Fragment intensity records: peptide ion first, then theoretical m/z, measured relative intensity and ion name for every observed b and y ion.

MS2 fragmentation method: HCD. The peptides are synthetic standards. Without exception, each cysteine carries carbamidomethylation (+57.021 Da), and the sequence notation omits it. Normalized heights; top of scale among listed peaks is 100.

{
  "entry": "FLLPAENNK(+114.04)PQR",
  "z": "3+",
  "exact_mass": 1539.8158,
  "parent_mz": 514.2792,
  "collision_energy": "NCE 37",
  "mass_to_charge": [175.119,261.160,303.178,374.244,400.230,535.771,584.297,640.839,642.368,756.411,870.454,999.497,1070.534,1167.587],
  "ab": [47.00,97.02,4.00,29.00,100.00,5.00,39.99,6.00,23.00,18.99,33.01,40.99,45.00,9.00],
  "ann": ["y1","b2","y2","b3","y3","y8^2","y9^2","y10^2","y4","y5","y6","y7","y8","y9"]
}

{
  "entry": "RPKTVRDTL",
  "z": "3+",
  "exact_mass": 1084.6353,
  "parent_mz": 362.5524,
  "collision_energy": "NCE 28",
  "mass_to_charge": [132.102,233.150,242.156,254.161,291.690,352.701,369.740,382.256,416.748,427.254,465.274,477.778,483.304,504.278,603.346,704.394,832.489,929.541],
  "ab": [49.00,27.00,18.99,95.02,2.00,8.00,13.00,99.02,8.00,97.02,14.00,77.98,4.00,68.02,100.00,66.02,6.00,4.00],
  "ann": ["y1","y2","b4^2","b2","b5^2","y6^2","b6^2","b3","y7^2","b7^2","y8^2","b8^2","b4","y4","y5","y6","y7","y8"]
}

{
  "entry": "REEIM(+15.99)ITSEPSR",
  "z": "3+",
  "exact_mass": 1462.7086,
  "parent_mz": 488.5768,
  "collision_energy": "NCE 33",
  "mass_to_charge": [175.119,180.106,262.151,264.642,286.151,338.160,338.667,359.204,415.194,445.226,488.246,528.278,575.278,675.313,676.326,788.397,789.410,889.445],
  "ab": [12.00,5.00,3.00,1.00,3.00,25.00,9.00,64.01,37.01,18.99,22.00,100.00,89.99,68.02,85.01,13.00,37.01,2.00],
  "ann": ["y1","y3^2","y2","b4^2","b2","b5^2","y6^2","y3","b3","b7^2","y4","b4","y5","b5","y6","b6","y7","b7"]
}

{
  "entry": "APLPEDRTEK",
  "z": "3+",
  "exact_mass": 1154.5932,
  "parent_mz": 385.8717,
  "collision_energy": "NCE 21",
  "mass_to_charge": [147.113,169.097,282.181,324.669,437.717,494.259,542.785,648.331,777.374,874.427],
  "ab": [1.11,10.00,3.33,6.67,100.00,50.00,31.12,1.11,1.11,8.89],
  "ann": ["y1","b2","b3","y5^2","y7^2","y8^2","y9^2","y5","y6","y7"]
}

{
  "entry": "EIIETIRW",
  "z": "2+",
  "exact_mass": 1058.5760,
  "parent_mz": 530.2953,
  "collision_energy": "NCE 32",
  "mass_to_charge": [205.097,243.134,361.198,474.282,575.330,704.373,817.457],
  "ab": [56.01,42.99,7.00,21.00,58.01,100.00,87.99],
  "ann": ["y1","b2","y2","y3","y4","y5","y6"]
}

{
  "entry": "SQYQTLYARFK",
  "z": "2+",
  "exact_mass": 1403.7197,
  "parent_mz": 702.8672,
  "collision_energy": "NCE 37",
  "mass_to_charge": [147.113,216.098,294.181,379.161,450.282,521.319,556.280,595.322,608.267,684.383,797.467,898.515,1026.573,1189.636],
  "ab": [3.00,100.00,5.00,13.00,8.00,18.01,9.00,1.00,1.00,37.99,29.00,56.98,32.01,33.01],
  "ann": ["y1","b2","y2","b3","y3","y4","b9^2","y9^2","b5","y5","y6","y7","y8","y9"]
}